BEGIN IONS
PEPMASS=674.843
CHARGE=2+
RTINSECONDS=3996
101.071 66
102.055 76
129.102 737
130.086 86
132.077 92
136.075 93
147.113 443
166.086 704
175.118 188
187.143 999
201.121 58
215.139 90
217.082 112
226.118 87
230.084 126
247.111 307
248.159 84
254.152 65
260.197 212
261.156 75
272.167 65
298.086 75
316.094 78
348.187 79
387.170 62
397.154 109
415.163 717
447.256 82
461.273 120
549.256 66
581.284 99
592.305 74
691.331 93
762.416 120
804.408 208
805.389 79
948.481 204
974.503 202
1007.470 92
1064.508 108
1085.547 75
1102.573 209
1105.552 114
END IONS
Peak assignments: 101.071 (immonium Q), 102.055 (immonium E), 129.102 (y1-H2O), 130.086 (y1-NH3), 147.113 (y1), 247.111 (b2), 261.156 (y2), 415.163 (b4-NH3), 447.256 (y4), 691.331 (y6), 804.408 (y7), 1085.547 (y10-NH3), 1102.573 (y10)
Peptide: VM[+15.9949]QGLIDESVNK
Confidence: 0.99
Also possible: none close
Monoisotopic mass: 1347.6704 Da | Matched intensity: 41% | Bonds covered: 6 of 11 | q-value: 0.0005 | Protein match: tRNA-dihydrouridine(16/17) synthase [NAD(P)(+)] (DUS1, P53759) | Location: 393-404 | Residues whose order the peaks leave open: V1-M2, Q3-L5, D7-E8, S9-V10

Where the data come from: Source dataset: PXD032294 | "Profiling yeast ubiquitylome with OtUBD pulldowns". The sample was obtained from Saccharomyces cerevisiae. Sample details: material: whole cell lysate, affinity pulldown eluate; medium: YPD; time: mid-exponential phase. Protease: trypsin. The measurements were made on Q Exactive.